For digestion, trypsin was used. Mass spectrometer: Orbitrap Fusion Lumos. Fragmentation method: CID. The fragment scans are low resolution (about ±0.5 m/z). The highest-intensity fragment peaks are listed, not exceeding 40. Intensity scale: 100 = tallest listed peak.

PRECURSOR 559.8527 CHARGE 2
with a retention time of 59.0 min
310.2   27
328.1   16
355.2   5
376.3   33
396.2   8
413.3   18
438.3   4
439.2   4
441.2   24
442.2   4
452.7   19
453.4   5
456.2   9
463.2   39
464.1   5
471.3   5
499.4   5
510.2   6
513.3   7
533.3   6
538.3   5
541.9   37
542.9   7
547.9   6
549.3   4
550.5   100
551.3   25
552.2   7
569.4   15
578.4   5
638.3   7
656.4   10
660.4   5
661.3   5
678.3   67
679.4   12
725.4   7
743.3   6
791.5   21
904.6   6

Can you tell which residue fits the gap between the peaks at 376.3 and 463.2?
A difference of 86.9 is observed; it matches serine (S), residue mass 87.0.

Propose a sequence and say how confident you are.
1. ITLLQSSK(tmt)	high

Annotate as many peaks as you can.
310.2 b3-18
328.1 b3
376.3 y1
396.2 y5^2+
413.3 a4
441.2 b4
442.2 b4 13C
452.7 y6^2+
463.2 y2
464.1 y2 13C
533.3 y3-17
569.4 b5
638.3 b6-18
656.4 b6
660.4 y4-18
678.3 y4
679.4 y4 13C
725.4 b7-18
743.3 b7
791.5 y5
904.6 y6

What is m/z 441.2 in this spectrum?
Ion b4 is the peak at m/z 441.2: the first 4 residues (ITLL), charge 1+.